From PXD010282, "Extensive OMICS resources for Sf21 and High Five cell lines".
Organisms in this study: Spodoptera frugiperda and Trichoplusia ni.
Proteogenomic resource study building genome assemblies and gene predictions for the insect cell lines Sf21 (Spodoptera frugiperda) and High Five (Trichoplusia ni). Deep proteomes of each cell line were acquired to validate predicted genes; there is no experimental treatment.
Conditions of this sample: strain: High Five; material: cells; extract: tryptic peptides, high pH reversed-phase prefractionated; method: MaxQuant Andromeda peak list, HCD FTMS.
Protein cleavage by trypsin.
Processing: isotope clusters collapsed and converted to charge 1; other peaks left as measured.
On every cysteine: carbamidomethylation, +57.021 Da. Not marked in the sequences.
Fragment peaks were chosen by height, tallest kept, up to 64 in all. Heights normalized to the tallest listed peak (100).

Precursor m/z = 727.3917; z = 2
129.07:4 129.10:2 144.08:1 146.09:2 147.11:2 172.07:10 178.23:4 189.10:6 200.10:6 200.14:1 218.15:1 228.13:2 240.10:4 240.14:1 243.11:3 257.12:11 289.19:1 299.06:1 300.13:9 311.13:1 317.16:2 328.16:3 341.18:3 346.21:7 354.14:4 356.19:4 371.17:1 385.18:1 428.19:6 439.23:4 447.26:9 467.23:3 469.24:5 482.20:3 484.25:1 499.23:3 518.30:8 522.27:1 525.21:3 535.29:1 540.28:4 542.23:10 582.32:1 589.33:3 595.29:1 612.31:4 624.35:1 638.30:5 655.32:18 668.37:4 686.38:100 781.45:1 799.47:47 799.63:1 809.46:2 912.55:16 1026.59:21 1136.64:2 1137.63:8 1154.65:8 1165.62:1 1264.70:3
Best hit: [+43.0058]-GAQQNIIPAATGAAK - strong, 85%
PTMs: carbamylation on the N-terminus
Elemental formula: C61H104N20O21
Calculated mass: 1452.7685 Da
Precursor error: +0.2 ppm
Share of listed intensity explained: 83%
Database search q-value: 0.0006
Neutral mass: 1452.769 Da
Residues whose order the peaks leave open: G1-A2
Peak identities:
- y1 +K, 147.11
- y2 +A, 218.15
- y3 +A, 289.19
- y4 +G, 346.21
- y5 +T, 447.26
- y6 +A, 518.30
- y7 +A, 589.33
- y8 +P, 686.38
- y9 +I, 799.47
- y10 +I, 912.55
- y11 +N, 1026.59
- y12 +Q, 1154.65
- b2 +[+43.0058]-GA, 172.07
- b3 +Q, 300.13
- b4 +Q, 428.19
- b5 +N, 542.23
- b6 +I, 655.32
- y1-H2O, 129.10
- y2-H2O, 200.14
- y8-H2O, 668.37
- y12-H2O, 1136.64
- y12-NH3, 1137.63
- y13-H2O, 1264.70
- b5-NH3, 525.21
- a2, 144.08
- internal GA, 129.07
- internal AQ, 200.10
- internal NI, 228.13
- internal PAA, 240.14
- internal QN, 243.11
- internal QQ, 257.12
- internal AQQ, 328.16
- internal PAAT, 341.18
- internal QNI, 356.19
- internal QQN, 371.17